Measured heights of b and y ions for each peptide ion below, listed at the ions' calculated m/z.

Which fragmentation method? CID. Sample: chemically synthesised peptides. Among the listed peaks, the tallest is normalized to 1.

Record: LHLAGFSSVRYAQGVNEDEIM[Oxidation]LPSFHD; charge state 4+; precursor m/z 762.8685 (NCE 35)
(218.14 0.004) (b4^2)
(246.65 0.005) (b5^2)
(251.15 0.009) (b2)
(253.11 0.015) (y4^2)
(271.10 0.025) (y2)
(320.18 0.006) (b6^2)
(358.17 0.038) (y6^2)
(364.23 0.018) (b3)
(407.22 0.015) (b8^2)
(411.22 0.006) (b11^3)
(418.17 0.026) (y3)
(431.69 0.068) (y7^2)
(435.27 0.028) (b4)
(477.59 0.008) (b13^3)
(488.23 0.150) (y8^2)
(492.29 0.014) (b5)
(496.60 0.018) (b14^3)
(505.20 0.080) (y4)
(529.62 0.020) (b15^3)
(534.80 0.039) (b10^2)
(552.76 0.035) (y9^2)
(567.63 0.027) (b16^3)
(602.26 1.000) (y5)
(610.27 0.002) (y10^2)
(610.65 0.095) (b17^3)
(616.33 0.054) (b11^2)
(639.36 0.043) (b6)
(648.99 0.071) (b18^3)
(651.85 0.124) (b12^2)
(712.99 0.060) (y18^3)
(715.34 0.532) (y6)
(726.39 0.088) (b7)
(729.70 0.252) (b20^3)
(731.81 0.144) (y12^2)
(744.39 0.278) (b14^2)
(775.03 0.027) (y20^3)
(781.35 0.036) (y13^2)
(793.93 0.585) (b15^2)
(813.43 0.020) (b8)
(848.76 0.030) (b23^3)
(850.95 0.093) (b16^2)
(853.06 0.035) (y22^3)
(862.38 0.461) (y7)
(873.89 0.048) (y15^2)
(877.77 0.061) (b24^3)
(912.49 0.033) (b9)
(915.47 0.190) (b17^2)
(926.79 0.034) (b25^3)
(972.98 0.204) (b18^2)
(975.46 0.114) (y8)
(990.94 0.026) (y17^2)
(1068.59 0.014) (b10)
(1068.99 0.014) (y18^2)
(1104.50 0.044) (y9)
(1118.52 0.043) (y19^2)
(1205.55 0.006) (y21^2)
(1219.53 0.035) (y10)
(1231.66 0.014) (b11)
(1279.09 0.004) (y22^2)
(1302.70 0.015) (b12)
(1307.60 0.008) (y23^2)
(1316.15 0.006) (b24^2)
(1348.57 0.005) (y11)
(1389.68 0.001) (b25^2)
(1462.62 0.008) (y12)
(1586.84 0.003) (b15)
(1700.89 0.001) (b16)
(1829.93 0.001) (b17)

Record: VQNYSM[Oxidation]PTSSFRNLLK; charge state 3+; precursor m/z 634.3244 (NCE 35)
(228.13 0.056) (b2)
(244.17 0.001) (y4^2)
(260.20 0.001) (y2)
(322.22 0.001) (y5^2)
(342.18 0.019) (b3)
(373.28 0.001) (y3)
(439.27 0.004) (y7^2)
(482.78 0.003) (y8^2)
(487.32 0.003) (y4)
(505.24 0.016) (b4)
(533.31 0.002) (y9^2)
(581.83 0.042) (y10^2)
(592.27 0.002) (b5)
(655.35 0.016) (y11^2)
(698.87 0.133) (y12^2)
(739.31 0.003) (b6)
(764.85 0.004) (b13^2)
(780.40 0.103) (y13^2)
(790.49 0.001) (y6)
(836.36 0.002) (b7)
(837.42 1.000) (y14^2)
(877.93 0.006) (b15^2)
(901.45 0.011) (y15^2)
(937.41 0.001) (b8)
(1162.66 0.001) (y10)
(1396.73 0.001) (y12)

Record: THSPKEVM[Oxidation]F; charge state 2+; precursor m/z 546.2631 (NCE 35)
(166.09 0.021) (y1)
(212.10 0.001) (b4^2)
(239.11 0.642) (b2)
(276.15 0.001) (b5^2)
(313.12 0.086) (y2)
(326.15 0.203) (b3)
(335.17 0.001) (y5^2)
(340.67 0.002) (b6^2)
(383.69 0.002) (y6^2)
(390.21 0.008) (b7^2)
(412.19 0.027) (y3)
(423.20 0.206) (b4)
(427.21 0.004) (y7^2)
(463.72 0.357) (b8^2)
(495.74 0.124) (y8^2)
(541.23 0.001) (y4)
(551.29 0.006) (b5)
(669.33 0.047) (y5)
(680.34 0.018) (b6)
(766.38 0.543) (y6)
(779.40 0.105) (b7)
(853.41 1.000) (y7)
(926.44 0.019) (b8)
(990.47 0.001) (y8)

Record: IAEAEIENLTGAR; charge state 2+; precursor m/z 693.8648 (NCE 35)
(246.16 0.081) (y2)
(303.18 0.607) (y3)
(314.17 0.120) (b3)
(316.18 0.002) (y6^2)
(380.70 0.008) (y7^2)
(385.21 0.135) (b4)
(404.23 0.647) (y4)
(437.24 0.021) (y8^2)
(514.25 0.328) (b5)
(517.31 0.195) (y5)
(537.28 0.023) (y10^2)
(601.80 0.411) (y11^2)
(627.33 0.462) (b6)
(631.35 0.597) (y6)
(637.32 0.087) (y12^2)
(756.38 0.282) (b7)
(760.39 1.000) (y7)
(870.42 0.139) (b8)
(873.48 0.695) (y8)
(983.50 0.375) (b9)
(1002.52 0.381) (y9)
(1073.56 0.336) (y10)
(1084.55 0.537) (b10)
(1141.57 0.061) (b11)
(1202.60 0.108) (y11)
(1212.61 0.170) (b12)
(1273.64 0.021) (y12)

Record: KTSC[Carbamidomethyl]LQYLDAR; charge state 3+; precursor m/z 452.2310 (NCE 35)
(159.09 0.012) (b3^2)
(175.12 0.057) (y1)
(181.10 0.006) (y3^2)
(230.15 0.053) (b2)
(237.64 0.080) (y4^2)
(239.11 0.010) (b4^2)
(246.16 0.164) (y2)
(295.65 0.041) (b5^2)
(317.18 0.040) (b3)
(319.17 0.326) (y5^2)
(359.68 0.681) (b6^2)
(361.18 0.696) (y3)
(383.20 0.144) (y6^2)
(439.74 0.253) (y7^2)
(441.21 0.470) (b7^2)
(474.27 0.596) (y4)
(477.21 0.190) (b4)
(497.75 0.142) (b8^2)
(519.76 0.080) (y8^2)
(555.27 0.147) (b9^2)
(563.27 0.162) (y9^2)
(590.30 0.343) (b5)
(613.80 0.085) (y10^2)
(637.33 1.000) (y5)
(718.36 0.214) (b6)
(765.39 0.057) (y6)
(878.47 0.003) (y7)
(881.42 0.065) (b7)
(994.50 0.002) (b8)
(1109.53 0.001) (b9)